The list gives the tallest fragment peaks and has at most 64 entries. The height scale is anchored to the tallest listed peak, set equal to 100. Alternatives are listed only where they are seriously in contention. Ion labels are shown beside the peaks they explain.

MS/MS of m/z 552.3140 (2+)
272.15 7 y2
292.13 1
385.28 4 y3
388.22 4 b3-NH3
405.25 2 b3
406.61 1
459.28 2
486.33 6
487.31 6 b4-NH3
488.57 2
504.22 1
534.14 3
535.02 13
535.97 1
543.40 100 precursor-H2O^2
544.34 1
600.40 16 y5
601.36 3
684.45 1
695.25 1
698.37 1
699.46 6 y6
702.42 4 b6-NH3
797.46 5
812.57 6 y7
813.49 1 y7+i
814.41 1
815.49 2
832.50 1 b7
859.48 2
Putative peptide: QYLVNTLPR
Chance of being right: 99%
Matched intensity: 77%
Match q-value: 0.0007
Species: Butyrivibrio fibrisolvens
Observed mass: 1102.613 Da
Order not fixed by the main ion series: Q1-Y2, N5-T6, P8-R9

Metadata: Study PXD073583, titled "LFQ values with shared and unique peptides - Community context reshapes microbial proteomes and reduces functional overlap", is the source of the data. Conditions of this sample: medium: YCFA medium. The proteins had been digested by trypsin. The fragmentation method was CID. MS2 resolution: low (0.5 m/z tolerance).